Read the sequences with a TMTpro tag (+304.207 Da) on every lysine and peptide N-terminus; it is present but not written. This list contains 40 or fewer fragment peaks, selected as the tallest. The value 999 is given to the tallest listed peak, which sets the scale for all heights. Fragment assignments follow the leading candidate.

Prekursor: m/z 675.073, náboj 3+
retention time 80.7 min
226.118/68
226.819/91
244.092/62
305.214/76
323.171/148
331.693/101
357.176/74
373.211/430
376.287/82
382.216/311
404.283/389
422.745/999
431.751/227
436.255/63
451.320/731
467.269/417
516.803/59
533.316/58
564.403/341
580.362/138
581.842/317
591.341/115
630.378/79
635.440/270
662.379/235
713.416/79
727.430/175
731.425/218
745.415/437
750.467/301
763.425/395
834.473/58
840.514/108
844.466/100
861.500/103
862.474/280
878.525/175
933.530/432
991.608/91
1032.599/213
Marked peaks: {"y1 +K": 451.320, "y2 +L": 564.403, "y3 +A": 635.440, "y4 +D": 750.467, "y5 +Q": 878.525, "y6 +I": 991.608, "b3 +TNA": 591.341, "b4 +A": 662.379, "b5 +T": 763.425, "b7 +VA": 933.530, "b8 +V": 1032.599, "y5-NH3": 861.500, "b5-H2O": 745.415, "int QD": 244.092, "int IQD": 357.176, "whole tag": 305.214}
Candidate peptides: {"TNAATVAVIQDALK": "99%"}
Modifications: only the fixed ones
Explained intensity: 45%
Probably mixed in: VPETMPPQLFEK [z=3] - y2 580.362, b3 630.378, y3 727.430, b4 731.425, y4 840.514

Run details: For digestion, trypsin was used. Spectra from Orbitrap Fusion Lumos.